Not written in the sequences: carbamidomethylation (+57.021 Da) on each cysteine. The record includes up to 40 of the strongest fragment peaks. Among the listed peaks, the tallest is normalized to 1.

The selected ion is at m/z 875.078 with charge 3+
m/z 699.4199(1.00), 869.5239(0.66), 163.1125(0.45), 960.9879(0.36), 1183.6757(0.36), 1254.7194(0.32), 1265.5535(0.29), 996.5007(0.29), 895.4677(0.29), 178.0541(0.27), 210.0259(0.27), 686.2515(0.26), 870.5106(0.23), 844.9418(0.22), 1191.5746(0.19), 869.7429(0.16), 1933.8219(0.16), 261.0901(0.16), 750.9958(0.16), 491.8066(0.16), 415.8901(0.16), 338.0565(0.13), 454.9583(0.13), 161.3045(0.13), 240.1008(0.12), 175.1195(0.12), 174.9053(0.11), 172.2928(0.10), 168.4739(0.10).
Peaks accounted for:
mz,ion
175.12,y1
261.09,int. ME
491.81,y9++
686.25,b6-NH3
699.42,y6
844.94,y16++
869.52,y8
895.47,y17++
960.99,y18++
996.50,y19++
1183.68,y11
1254.72,y12
Candidate peptides:
* QDMEQAMTSSEMANSLGLPALKDR (90%)
Modifications: none
Molecular formula: C106H179N31O40S3
Intensity explained: 57%
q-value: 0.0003
Source protein: ADP-ribosylation factor-like protein 1 (ARL1, P40616)
Position in protein: 128-151
Organism: Homo sapiens
Observed mass: 2622.212 Da
Residues whose order the peaks leave open: Q1-Q5, S9-M12, N14-S15, G17-L18, P19-D23

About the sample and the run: The sample comes from Homo sapiens. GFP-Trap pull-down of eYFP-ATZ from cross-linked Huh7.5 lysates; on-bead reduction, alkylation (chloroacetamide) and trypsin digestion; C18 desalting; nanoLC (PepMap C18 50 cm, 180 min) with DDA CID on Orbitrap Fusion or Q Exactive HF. The sample was digested using trypsin. Acquired with HCD fragmentation.